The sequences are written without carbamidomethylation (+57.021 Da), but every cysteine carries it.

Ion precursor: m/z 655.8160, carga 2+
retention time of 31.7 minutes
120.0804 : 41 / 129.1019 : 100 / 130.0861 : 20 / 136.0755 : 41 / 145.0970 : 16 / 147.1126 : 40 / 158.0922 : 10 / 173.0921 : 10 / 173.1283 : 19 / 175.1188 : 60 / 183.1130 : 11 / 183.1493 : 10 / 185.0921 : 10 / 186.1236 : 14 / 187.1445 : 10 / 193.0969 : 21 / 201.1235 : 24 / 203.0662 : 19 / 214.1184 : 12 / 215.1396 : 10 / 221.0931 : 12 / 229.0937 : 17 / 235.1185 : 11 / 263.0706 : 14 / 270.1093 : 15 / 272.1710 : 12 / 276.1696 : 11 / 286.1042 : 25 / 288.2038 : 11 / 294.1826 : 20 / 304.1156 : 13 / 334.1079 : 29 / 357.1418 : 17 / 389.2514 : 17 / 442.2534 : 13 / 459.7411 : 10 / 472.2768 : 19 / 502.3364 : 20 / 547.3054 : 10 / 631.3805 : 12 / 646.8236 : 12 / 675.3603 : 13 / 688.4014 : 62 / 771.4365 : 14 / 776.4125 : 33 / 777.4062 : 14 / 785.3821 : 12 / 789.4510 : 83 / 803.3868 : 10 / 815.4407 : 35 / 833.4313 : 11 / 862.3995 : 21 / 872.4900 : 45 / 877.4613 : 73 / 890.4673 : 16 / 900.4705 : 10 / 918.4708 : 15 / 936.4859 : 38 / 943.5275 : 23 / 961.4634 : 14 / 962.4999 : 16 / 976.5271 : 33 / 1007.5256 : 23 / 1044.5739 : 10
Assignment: SDTAM(+15.99)TGEITLR (confidence 0.99)
Elemental formula: C52H91N15O22S
Theoretical neutral mass: 1309.6184 Da
Error: -0.7 ppm
Backbone bonds with an ion: 10 of 11
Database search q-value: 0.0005
Labelled peaks:
  789.4510 y_7
  688.4014 y_6
  175.1188 y_1
  872.4900 y_8-CH4SO
  936.4859 y_8
  286.1042 b_3-H2O
  943.5275 y_9-CH4SO
  1007.5256 y_9
  502.3364 y_4
  203.0662 b_2
  357.1418 b_4-H2O
  389.2514 y_3
  918.4708 y_8-H2O
  771.4365 y_7-H2O
  304.1156 b_3
  631.3805 y_5
  288.2038 y_2
  1044.5739 y_10-CH4SO
  459.7411 y_8-H2O²⁺
  158.0922 y_1-NH3

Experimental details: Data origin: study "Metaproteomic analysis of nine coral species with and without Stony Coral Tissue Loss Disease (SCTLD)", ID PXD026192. Coral skeleton with tissue was lysed in 5% SDS by brushing and tip sonication, then reduced (DTT), alkylated (CAA) and trypsin-digested on micro S-traps; label-free bottom-up LC-MS/MS on an Orbitrap Fusion Lumos. Experimental condition: organism: Meandrina meandrites; material: coral nubbin (tissue with skeleton). The sample was digested using trypsin. The instrument was Orbitrap Fusion Lumos.